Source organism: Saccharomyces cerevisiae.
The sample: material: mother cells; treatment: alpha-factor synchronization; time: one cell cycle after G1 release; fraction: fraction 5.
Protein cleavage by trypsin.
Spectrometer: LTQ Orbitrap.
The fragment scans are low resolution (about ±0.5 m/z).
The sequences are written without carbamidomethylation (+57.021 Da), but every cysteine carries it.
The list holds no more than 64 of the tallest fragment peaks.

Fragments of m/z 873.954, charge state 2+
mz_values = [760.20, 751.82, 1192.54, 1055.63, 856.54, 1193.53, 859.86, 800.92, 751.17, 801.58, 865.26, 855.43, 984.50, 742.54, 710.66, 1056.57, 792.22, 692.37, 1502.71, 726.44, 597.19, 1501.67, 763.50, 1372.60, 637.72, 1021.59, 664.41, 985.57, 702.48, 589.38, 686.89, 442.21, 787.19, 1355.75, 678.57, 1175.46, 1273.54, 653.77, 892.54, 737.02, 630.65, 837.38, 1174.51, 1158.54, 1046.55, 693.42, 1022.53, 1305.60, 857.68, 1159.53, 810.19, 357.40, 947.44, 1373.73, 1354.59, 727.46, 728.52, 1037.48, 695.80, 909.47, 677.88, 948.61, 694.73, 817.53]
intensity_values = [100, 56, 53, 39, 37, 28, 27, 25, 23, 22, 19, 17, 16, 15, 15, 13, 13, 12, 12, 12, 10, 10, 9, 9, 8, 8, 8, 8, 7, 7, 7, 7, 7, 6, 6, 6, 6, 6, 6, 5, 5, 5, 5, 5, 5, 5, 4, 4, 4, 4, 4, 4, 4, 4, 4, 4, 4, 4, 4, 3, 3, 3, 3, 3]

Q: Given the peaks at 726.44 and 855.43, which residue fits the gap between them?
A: The gap equals 128.99 and corresponds to glutamate (E), which has a residue mass of 129.04.

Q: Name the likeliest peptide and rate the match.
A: IDVNIHAEEHTIEVK [0.99]

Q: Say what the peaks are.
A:
- y13(2+), 760.20
- b13(2+), 751.82
- y10, 1192.54
- y9, 1055.63
- y10 M+1, 1193.53
- b14(2+), 800.92
- parent-18(2+), 865.26
- y7, 855.43
- y8, 984.50
- y12(2+), 710.66
- y9 M+1, 1056.57
- b6, 692.37
- b13 M+1, 1502.71
- y6, 726.44
- y10(2+), 597.19
- b13, 1501.67
- b7, 763.50
- b12, 1372.60
- b9, 1021.59
- a6, 664.41
- y8 M+1, 985.57
- y5, 589.38
- b4, 442.21
- b12-17, 1355.75
- b8, 892.54
- y7-18, 837.38
- y10-18, 1174.51
- b10, 1158.54
- b6 M+1, 693.42
- b9 M+1, 1022.53
- y11, 1305.60
- b10 M+1, 1159.53
- b12 M+1, 1373.73
- b12-18, 1354.59
- y6 M+1, 727.46
- y9-18, 1037.48
- y14(2+), 817.53

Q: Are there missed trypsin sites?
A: No missed sites.